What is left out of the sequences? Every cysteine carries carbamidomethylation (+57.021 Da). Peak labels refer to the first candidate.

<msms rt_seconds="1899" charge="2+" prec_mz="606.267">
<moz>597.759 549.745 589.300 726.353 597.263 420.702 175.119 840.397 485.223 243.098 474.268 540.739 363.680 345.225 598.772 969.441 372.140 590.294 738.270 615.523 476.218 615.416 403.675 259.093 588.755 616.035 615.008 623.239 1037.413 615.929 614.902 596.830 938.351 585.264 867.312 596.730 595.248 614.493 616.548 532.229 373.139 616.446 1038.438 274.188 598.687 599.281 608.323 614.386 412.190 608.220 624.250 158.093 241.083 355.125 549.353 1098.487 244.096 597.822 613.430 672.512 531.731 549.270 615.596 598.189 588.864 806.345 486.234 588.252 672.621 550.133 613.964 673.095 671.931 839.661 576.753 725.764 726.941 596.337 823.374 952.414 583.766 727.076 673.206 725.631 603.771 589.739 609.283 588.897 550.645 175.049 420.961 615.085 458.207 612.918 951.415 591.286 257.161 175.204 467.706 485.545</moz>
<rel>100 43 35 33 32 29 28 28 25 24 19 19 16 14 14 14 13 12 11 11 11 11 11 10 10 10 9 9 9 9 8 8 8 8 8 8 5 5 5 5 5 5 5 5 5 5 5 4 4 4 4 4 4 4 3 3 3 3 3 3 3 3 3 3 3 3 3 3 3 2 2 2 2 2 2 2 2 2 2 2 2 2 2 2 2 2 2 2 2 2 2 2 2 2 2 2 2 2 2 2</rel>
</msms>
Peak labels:
| m/z | ion |
|---|---|
| 175.119 | y(1) |
| 274.188 | y(2) |
| 345.225 | y(3) |
| 474.268 | y(4) |
| 589.300 | y(5) |
| 726.353 | y(6) |
| 363.680 | y(6) 2+ |
| 840.397 | y(7) |
| 420.702 | y(7) 2+ |
| 969.441 | y(8) |
| 485.223 | y(8) 2+ |
| 1098.487 | y(9) |
| 549.745 | y(9) 2+ |
| 243.098 | b(2) |
| 372.140 | b(3) |
| 623.239 | b(5) |
| 738.270 | b(6) |
| 867.312 | b(7) |
| 938.351 | b(8) |
| 1037.413 | b(9) |
| 158.093 | y(1)-NH3 |
| 257.161 | y(2)-NH3 |
| 823.374 | y(7)-NH3 |
| 412.190 | y(7)-NH3 2+ |
| 952.414 | y(8)-NH3 |
| 476.218 | y(8)-H2O 2+ |
| 540.739 | y(9)-H2O 2+ |
| 595.248 | a(5) |
| 597.263 | precursor-H2O 2+ |
| 597.759 | precursor-NH3 2+ |
| 241.083 | internal EE-H2O |
| 259.093 | internal EE |
| 355.125 | internal EEN-H2O |
| 373.139 | internal EEN |
Peptide matches:
1. (+42.01)-AEENHDEAVR, 0.99
Molecular formula: C48H74N16O21
Calculated mass: 1210.5214 Da
Share of listed intensity explained: 67%
Backbone bonds with an ion: 9 of 9
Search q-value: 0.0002
From protein: Small ribosomal subunit protein uS19B (rps1502, Q9UTQ6)
Organism: Schizosaccharomyces pombe
Precursor neutral mass: 1210.519 Da

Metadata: Origin (species): Schizosaccharomyces pombe. Sample details: strain: h- cwf28-TAP::KanMX4; genotype: Cwf28 C-terminally TAP-tagged; material: tandem affinity purification eluate from cells; treatment: bait: Cwf28-TAP; medium: YE + 5S, 32 °C; extract: tandem affinity purification, tryptic digest. The sample was digested using trypsin. Acquired on LTQ Orbitrap Elite with HCD.